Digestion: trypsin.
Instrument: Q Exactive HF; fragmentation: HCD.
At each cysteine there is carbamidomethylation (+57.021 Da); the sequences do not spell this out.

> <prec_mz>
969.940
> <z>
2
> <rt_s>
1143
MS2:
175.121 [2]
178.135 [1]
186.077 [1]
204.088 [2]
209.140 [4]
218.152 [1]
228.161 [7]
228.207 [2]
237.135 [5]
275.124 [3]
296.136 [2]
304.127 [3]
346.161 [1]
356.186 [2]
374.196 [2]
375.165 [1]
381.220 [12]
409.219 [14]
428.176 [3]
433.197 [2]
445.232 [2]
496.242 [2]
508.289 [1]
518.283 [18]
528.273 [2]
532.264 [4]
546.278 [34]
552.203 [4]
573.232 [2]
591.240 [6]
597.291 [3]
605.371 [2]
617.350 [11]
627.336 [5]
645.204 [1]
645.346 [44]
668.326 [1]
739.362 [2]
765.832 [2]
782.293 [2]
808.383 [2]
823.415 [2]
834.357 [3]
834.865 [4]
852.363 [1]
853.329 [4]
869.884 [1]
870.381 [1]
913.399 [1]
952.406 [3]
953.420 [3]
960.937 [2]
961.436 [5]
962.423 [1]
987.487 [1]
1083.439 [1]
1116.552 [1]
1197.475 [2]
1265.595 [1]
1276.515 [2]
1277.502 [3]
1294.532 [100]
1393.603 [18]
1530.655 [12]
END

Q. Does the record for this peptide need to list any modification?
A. No.

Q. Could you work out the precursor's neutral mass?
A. A neutral mass of 1937.865 Da follows from (m/z − 1.00728) × 2.

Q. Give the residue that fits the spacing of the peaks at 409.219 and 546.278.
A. Delta = 137.059; match: histidine (H) (residue mass 137.059).

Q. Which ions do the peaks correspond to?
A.
175.121  y1 +R
552.203  y4 +CGC
782.293  y6 +TE
853.329  y7 +A
952.406  y8 +V
1083.439  y9 +M
1197.475  y10 +N
1294.532  y11 +P
1393.603  y12 +V
1530.655  y13 +H
765.832  y13++
834.357  y14++ +H
869.884  y15++ +A
913.399  y16++ +S
409.219  b4
546.278  b5 +H
645.346  b6 +V
987.487  b9 +PNM
1276.515  y11-H2O
1277.502  y11-NH3
528.273  b5-H2O
627.336  b6-H2O
518.283  a5
617.350  a6
960.937  p-H2O++
961.436  p-NH3++
209.140  internal HV-CO
237.135  internal HV
275.124  internal HH
296.136  internal SAH
346.161  internal AHH
374.196  internal HHV
433.197  internal SAHH
445.232  internal AHHV
834.865  y14++ isotope
870.381  y15++ isotope

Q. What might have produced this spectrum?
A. {"ISAHHVPNMVATECGCR": "99%"}

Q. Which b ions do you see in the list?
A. b4, b5, b6 and b9.

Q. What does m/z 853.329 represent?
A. m/z 853.329 represents y7, namely the last 7 residues (ATECGCR), charge 1+.